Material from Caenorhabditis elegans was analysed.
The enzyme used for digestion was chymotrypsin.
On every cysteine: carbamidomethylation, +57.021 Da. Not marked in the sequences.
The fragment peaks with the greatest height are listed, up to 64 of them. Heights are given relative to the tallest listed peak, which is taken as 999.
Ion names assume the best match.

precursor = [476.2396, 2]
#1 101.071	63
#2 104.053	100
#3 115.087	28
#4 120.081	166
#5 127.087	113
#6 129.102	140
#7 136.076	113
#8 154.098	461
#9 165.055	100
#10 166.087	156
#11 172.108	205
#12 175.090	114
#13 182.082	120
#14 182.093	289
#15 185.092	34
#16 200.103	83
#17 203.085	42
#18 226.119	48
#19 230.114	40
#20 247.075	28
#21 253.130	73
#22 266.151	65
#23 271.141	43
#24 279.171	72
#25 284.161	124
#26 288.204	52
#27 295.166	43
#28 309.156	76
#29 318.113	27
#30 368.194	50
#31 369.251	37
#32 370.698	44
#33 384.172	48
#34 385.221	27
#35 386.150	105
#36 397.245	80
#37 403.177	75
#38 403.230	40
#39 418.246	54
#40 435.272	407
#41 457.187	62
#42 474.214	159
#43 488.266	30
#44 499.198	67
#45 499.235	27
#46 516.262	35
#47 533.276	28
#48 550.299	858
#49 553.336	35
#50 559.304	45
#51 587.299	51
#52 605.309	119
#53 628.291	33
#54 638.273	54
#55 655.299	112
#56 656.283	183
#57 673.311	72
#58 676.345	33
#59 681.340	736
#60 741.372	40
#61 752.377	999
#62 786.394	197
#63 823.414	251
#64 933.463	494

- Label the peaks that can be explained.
  y1 166.087; y2 279.171; y3 435.272; y4 550.299; y5 681.340; y6 752.377; y7 823.414; b2 200.103; b3 271.141; b6 673.311; b7 786.394; y3-NH3 418.246; y4-NH3 533.276; b2-H2O 182.093; b3-H2O 253.130; b4-H2O 384.172; b5-H2O 499.198; b6-H2O 655.299; b6-NH3 656.283; a1 101.071; a2 172.108; int. AM-CO 175.090; int. AM 203.085; int. MD 247.075; int. AMD 318.113; int. DRL 385.221; int. MDR 403.177; int. AMDR 474.214; int. MDRL 516.262; imm M 104.053; imm F 120.081

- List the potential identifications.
  QAAMDRLF
ID confidence: confident
Other contenders: n/a

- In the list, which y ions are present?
  y1, y2, y3, y4, y5, y6 and y7.

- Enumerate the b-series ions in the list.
  b2, b3, b6 and b7.